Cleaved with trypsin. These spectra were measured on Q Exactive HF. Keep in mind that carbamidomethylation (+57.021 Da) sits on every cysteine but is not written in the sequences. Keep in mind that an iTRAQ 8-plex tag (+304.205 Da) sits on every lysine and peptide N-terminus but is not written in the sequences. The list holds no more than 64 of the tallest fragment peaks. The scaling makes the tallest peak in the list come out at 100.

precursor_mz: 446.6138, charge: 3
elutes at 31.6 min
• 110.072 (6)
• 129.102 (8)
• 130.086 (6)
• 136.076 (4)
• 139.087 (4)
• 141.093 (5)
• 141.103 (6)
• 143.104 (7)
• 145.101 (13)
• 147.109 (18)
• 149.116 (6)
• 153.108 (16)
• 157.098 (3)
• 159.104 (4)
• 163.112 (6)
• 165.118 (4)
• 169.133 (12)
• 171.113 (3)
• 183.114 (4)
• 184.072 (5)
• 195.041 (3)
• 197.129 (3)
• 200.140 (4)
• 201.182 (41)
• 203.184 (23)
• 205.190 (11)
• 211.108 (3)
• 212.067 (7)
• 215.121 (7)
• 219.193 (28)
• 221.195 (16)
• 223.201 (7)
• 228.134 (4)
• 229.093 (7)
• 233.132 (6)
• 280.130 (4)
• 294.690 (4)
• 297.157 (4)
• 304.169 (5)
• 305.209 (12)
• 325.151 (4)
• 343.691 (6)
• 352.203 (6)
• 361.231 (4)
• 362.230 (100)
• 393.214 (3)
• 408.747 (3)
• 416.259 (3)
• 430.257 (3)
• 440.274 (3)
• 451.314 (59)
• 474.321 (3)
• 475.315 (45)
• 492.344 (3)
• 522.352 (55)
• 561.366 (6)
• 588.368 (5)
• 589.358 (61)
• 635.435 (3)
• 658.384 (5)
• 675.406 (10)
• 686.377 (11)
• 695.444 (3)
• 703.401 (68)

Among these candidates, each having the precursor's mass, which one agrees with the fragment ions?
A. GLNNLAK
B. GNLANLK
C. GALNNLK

GLNNLAK (A).

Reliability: confident, 99%
Fragment ions: 228.13 = int LN; 229.09 = int NN; 305.21 = tag ion; 362.23 = b1; 451.31 = y1; 475.32 = b2; 522.35 = y2; 561.37 = a3; 589.36 = b3; 635.44 = y3; 675.41 = a4; 686.38 = b4-NH3; 703.40 = b4